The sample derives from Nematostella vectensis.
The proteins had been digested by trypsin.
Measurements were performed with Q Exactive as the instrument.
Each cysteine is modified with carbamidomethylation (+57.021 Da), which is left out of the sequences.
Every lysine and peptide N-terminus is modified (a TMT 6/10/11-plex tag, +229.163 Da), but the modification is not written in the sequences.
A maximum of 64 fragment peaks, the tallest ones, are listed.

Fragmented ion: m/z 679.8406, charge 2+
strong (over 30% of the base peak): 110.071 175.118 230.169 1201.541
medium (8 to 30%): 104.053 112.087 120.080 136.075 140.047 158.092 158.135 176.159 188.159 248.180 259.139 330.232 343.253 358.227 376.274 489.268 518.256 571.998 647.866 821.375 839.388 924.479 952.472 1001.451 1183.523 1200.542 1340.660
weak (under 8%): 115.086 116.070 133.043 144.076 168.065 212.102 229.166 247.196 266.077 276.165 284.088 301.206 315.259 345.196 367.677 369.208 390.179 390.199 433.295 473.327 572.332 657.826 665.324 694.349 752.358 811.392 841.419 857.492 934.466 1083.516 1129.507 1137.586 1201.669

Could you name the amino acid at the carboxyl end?
Arginine (R)

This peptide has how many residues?
It has 9 residues.

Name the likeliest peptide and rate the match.
QCFSSLMTR
Conf.: 99%

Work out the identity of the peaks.
  175.12 y1
  276.17 y2
  694.35 y6
  841.42 y7
  1001.45 y8
  358.23 b1
  518.26 b2
  665.32 b3
  752.36 b4
  839.39 b5
  952.47 b6
  1083.52 b7
  158.09 y1-17
  259.14 y2-17
  390.18 y3-17
  821.38 b5-18
  934.47 b6-18
  330.23 a1
  811.39 a5
  924.48 a6
  104.05 immonium M
  112.09 immonium R-17
  120.08 immonium F
  133.04 immonium C(cam)
  230.17 intact tag

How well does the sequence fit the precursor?
Taking 679.8415 as the calculated m/z, the error equals -1.4 ppm.

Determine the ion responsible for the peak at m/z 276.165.
Assignment for m/z 276.165: y2, i.e. the last 2 residues (TR), charge 1+.